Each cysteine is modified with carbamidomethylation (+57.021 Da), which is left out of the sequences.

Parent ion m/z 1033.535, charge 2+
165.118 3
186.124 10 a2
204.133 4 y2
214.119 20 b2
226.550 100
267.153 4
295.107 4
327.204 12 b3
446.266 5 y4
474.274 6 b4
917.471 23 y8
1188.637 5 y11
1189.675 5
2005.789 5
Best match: NVIFFEQGTLPCLTLEGK - 90%
Formula: C94H148N22O28S | Monoisotopic mass: 2065.0554 Da | Matched intensity: 41% | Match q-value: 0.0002 | From protein: UDP-N-acetylglucosamine diphosphorylase (FOMPIDRAFT_1150677, S8DVN1) | Residues: 192-209 | Measured neutral mass: 2065.055 Da | Order taken from the database: N1-V2, F5-Q7, G8-L10, P11-T14, L15-E16, G17-K18

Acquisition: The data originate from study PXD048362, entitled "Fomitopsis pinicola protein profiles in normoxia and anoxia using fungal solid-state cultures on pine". The sample under study is from Fomitopsis pinicola. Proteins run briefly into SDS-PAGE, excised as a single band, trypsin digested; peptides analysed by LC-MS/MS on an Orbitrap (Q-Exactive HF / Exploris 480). Proteins were proteolysed with trypsin. Spectrometer: Orbitrap Exploris 480.